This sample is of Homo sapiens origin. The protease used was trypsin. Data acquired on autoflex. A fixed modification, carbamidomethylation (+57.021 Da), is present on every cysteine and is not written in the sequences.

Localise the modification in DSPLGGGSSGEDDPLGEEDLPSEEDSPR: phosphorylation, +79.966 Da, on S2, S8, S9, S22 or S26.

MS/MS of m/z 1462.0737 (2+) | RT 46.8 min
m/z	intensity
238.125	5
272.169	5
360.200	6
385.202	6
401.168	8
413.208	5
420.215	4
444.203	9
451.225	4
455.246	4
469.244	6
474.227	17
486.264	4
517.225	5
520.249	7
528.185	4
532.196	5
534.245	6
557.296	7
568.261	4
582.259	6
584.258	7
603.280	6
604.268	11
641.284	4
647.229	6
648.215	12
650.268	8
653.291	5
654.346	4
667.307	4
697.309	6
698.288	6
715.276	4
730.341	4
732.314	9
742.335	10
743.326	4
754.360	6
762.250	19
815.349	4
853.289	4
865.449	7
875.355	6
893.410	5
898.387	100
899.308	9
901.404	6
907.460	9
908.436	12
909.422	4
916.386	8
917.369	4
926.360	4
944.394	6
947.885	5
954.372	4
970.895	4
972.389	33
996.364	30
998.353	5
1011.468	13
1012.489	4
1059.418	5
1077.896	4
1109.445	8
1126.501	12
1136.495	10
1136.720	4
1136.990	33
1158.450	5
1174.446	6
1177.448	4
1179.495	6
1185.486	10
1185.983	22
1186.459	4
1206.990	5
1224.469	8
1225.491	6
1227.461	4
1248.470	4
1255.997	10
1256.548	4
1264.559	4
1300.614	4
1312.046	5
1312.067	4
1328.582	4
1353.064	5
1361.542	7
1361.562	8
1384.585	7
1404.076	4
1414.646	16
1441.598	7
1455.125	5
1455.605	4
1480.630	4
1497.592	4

The modification sits at S22, so the peptide is DSPLGGGSSGEDDPLGEEDLPS(ph)EEDSPR. There is a fit between y4 at 474.227, y5 at 603.280 and y6 at 732.314 and S22, and none between y4 at 474.227, y5 at 603.280 and y6 at 732.314 and S26. The signal assigned to y7 at 899.308, y8 at 996.364 and y9 at 1109.445 is compatible with S22 and not with S9. The site that agrees with y7 at 899.308, y8 at 996.364 and y9 at 1109.445 is S22 and not S8.

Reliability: 99%
Labelled peaks: 898.387 = y8-H3PO4, 996.364 = y8, 474.227 = y4, 1011.468 = y9-H3PO4, 1126.501 = y10-H3PO4, 1255.997 = y24++, 732.314 = y6, 899.308 = y7, 1109.445 = y9, 1224.469 = y10, 1384.585 = b15, 1441.598 = b16, 584.258 = b7, 875.355 = y15++, 1174.446 = b13, 603.280 = y5, 944.394 = b11, 272.169 = y2, 653.291 = b8-H2O, 1059.418 = b12, 1206.990 = y24-H3PO4++, 413.208 = b4, 1312.067 = y26-H3PO4++, 715.276 = y6-NH3, 1227.461 = y23++, 815.349 = b10